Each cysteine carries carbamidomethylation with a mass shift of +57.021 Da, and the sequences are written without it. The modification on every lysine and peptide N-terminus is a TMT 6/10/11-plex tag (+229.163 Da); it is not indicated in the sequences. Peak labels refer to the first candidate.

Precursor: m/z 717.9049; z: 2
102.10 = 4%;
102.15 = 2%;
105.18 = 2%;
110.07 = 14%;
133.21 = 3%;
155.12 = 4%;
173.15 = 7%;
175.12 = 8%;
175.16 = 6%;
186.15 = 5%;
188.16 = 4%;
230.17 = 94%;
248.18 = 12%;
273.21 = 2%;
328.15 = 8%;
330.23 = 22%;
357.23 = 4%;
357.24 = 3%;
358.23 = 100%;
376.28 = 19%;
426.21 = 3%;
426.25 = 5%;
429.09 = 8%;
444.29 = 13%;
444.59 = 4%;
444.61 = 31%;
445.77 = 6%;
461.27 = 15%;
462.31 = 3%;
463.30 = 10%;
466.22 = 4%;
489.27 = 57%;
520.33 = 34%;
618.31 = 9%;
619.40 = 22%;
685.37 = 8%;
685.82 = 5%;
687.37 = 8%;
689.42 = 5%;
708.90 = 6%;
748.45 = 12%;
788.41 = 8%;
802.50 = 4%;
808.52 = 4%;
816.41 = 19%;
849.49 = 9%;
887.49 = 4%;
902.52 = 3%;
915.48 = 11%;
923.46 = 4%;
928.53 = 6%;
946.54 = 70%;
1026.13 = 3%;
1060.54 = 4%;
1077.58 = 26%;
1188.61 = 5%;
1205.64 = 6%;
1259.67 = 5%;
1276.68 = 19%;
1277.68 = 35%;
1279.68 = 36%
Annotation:
376.28 y1+ +K
463.30 y2+ +S
520.33 y3+ +G
619.40 y4+ +V
748.45 y5+ +E
849.49 y6+ +T
946.54 y7+ +P
1077.58 y8+ +M
358.23 b1+ +Q
489.27 b2+ +M
687.37 b4+ +PT
816.41 b5+ +E
915.48 b6+ +V
928.53 y7-H2O+
330.23 a1+
461.27 a2+
788.41 a5+
887.49 a6+
708.90 p-H2O++
328.15 internal-PTE
230.17 intact tag
Peptide matches:
  QMPTEVGSK (confident, 99%)
Mods: only the fixed ones | Molecular formula: C56[13C]8H109N13[15N]2O19S | Monoisotopic mass: 1433.7954 Da | Precursor error: -0.1 ppm | Backbone bonds with an ion: 8 of 8 | Neutral mass: 1433.795 Da | Order taken from the database: none

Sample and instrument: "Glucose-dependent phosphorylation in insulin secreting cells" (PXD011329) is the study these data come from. The sample was sourced from Rattus norvegicus. Sample conditions: strain: INS-1E; material: cell lysate; medium: Krebs-Ringer bicarbonate HEPES buffer; multiplexed conditions: high glucose 16.7 mM and low glucose 2.5 mM at 5, 30 and 60 min. Proteins were cut into peptides with trypsin. The data come from LTQ Orbitrap Elite.